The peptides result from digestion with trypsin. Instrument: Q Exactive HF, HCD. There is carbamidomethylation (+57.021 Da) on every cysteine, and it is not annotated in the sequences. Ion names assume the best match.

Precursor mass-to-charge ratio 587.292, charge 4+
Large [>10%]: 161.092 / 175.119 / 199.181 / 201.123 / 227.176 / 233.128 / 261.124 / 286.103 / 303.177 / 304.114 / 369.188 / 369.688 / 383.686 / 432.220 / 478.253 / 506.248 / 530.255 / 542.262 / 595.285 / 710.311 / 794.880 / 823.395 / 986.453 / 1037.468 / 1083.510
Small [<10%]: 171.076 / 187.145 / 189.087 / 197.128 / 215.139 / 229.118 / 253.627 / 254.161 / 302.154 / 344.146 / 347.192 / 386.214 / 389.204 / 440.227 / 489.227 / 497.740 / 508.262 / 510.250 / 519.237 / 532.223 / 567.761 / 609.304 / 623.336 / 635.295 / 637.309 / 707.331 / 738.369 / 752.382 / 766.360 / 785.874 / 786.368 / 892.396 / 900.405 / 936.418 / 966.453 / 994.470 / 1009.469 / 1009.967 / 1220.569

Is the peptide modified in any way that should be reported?
None.

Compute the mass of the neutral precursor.
By the relation M = (m/z − 1.00728) × 4, M is 2345.139 Da.

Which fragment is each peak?
175.119 → y1
303.177 → y3
432.220 → y4
595.285 → y5
710.311 → y6
823.395 → y7
986.453 → y8
1083.510 → y9
542.262 → y9++
1220.569 → y10
794.880 → y13++
530.255 → y13+++
966.453 → y16++
1009.967 → y17++
707.331 → y18+++
227.176 → b2
785.874 → y13-H2O++
786.368 → y13-NH3++
199.181 → a2
161.092 → internal TS-CO
171.076 → internal TS-H2O
187.145 → internal LT-CO
189.087 → internal TS
197.128 → internal LT-H2O
201.123 → internal DI-CO
215.139 → internal LT
229.118 → internal DI
233.128 → internal PY-CO
254.161 → internal PR
261.124 → internal PY
286.103 → internal TSD-H2O
304.114 → internal TSD
344.146 → internal DID
369.188 → internal DPR
506.248 → internal PRDH
766.360 → internal PRDHPY

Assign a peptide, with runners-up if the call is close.
LLTSDIDPRDHPYIDYEAGR, almost certain
Likely also present: RFGFEEGSVELYAEK, charge 3, m/z 587.62; its peaks: y3 347.192, y5 623.336, b5 637.309, y6 752.382, b9 1009.469